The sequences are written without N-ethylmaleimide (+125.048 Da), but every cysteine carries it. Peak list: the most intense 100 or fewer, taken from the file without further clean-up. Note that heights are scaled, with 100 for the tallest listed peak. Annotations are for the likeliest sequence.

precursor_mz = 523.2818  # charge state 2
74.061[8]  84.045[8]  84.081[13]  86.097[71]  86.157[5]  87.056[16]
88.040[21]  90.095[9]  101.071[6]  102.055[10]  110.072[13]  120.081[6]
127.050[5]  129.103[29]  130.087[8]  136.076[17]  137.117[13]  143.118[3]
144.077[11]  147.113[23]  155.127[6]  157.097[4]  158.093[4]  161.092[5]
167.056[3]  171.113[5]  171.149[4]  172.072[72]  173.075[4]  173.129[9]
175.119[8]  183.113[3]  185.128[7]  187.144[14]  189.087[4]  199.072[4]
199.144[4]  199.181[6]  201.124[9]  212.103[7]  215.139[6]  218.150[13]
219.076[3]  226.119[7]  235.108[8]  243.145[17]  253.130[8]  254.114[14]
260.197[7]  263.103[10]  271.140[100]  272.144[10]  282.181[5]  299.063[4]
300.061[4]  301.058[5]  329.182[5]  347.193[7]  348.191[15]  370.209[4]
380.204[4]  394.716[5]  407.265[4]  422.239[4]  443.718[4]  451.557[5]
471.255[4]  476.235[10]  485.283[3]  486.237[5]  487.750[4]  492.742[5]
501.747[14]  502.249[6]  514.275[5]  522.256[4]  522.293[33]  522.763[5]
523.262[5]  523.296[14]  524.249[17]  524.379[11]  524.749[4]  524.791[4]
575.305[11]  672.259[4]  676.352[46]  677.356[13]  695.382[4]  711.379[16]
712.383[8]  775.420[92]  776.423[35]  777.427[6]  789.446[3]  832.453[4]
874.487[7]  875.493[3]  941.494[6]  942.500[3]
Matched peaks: 74.061 imm T, 84.045 imm E-H2O, 84.081 imm K-NH3, 87.056 a1, 102.055 imm E, 129.103 y1-H2O, 130.087 y1-NH3, 144.077 a2, 147.113 y1, 157.097 int(GV), 171.149 int(VV-CO), 172.072 b2, 173.075 b2 M+1, 199.144 int(VV), 201.124 y2-NH3, 218.150 y2, 243.145 a3, 253.130 b3-H2O, 254.114 b3-NH3, 271.140 b3, 272.144 b3 M+1, 329.182 y3-H2O, 347.193 y3, 370.209 b4, 471.255 b5, 476.235 y4, 514.275 precursor-H2O²⁺, 575.305 y5, 676.352 y6, 677.356 y6 M+1, 775.420 y7, 776.423 y7 M+1, 777.427 y7 M+2, 874.487 y8, 875.493 y8 M+1
Peptide matches:
* NGVVTVEEAK 0.99
Formula: C44H76N12O17 | Calculated monoisotopic mass: 1044.5451 Da | Backbone bonds with an ion: 8 of 9 | Protein's organism: Drosophila melanogaster

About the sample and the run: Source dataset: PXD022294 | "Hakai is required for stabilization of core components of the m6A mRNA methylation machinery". The sample was prepared from Drosophila melanogaster. Enzymatic digestion was performed using trypsin. How were the spectra acquired? On Q Exactive Plus, using HCD.